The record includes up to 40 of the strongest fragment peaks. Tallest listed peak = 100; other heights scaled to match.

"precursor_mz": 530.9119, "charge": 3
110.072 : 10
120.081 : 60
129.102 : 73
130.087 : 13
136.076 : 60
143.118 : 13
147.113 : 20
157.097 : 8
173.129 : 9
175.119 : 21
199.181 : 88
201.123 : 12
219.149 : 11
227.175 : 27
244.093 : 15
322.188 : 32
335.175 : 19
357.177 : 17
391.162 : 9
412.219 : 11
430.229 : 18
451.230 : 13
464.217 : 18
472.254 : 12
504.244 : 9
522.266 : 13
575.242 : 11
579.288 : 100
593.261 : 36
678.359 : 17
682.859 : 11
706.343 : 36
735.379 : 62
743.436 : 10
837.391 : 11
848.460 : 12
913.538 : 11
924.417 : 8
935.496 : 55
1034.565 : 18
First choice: IDQFYSMIEEGMK (confident)
PTMs: none | Precursor mass error: +2.1 ppm | Matched intensity: 40% | Backbone bonds with an ion: 9 of 12 | Neutral mass: 1589.714 Da | Order taken from the database: I1-Q3, G11-M12
Ion assignments: 120.081 -> immonium F | 129.102 -> y1-H2O+ | 130.087 -> y1-NH3+ | 136.076 -> immonium Y | 147.113 -> y1+ | 201.123 -> a2+ | 335.175 -> y3+ | 357.177 -> b3+ | 391.162 -> internal DQF | 464.217 -> y4+ | 504.244 -> b4+ | 593.261 -> y5+ | 706.343 -> y6+ | 837.391 -> y7+ | 924.417 -> y8+
Apparently also in the isolation window: LLSDKVSIGVGAEFR, 3+, precursor 530.97. Ions: 175.119 -> y1+ | 227.175 -> b2+ | 322.188 -> y2+ | 451.230 -> y3+ | 522.266 -> y4+ | 579.288 -> y5+ | 678.359 -> y6+ | 735.379 -> y7+ | 848.460 -> y8+ | 913.538 -> b9+ | 935.496 -> y9+ | 1034.565 -> y10+

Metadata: Organism: Maribacter sp. MAR_2009_72. Recorded for this sample: strain: MAR_2009_72 (DSM 29384); material: cells; medium: HaHa_100V with 0.3 g/L casamino acids; treatment: galactose; dose: 2 g/L; time: harvest at OD600 0.25. Digestion was done with trypsin. Instrument and fragmentation method: Q Exactive HF, HCD.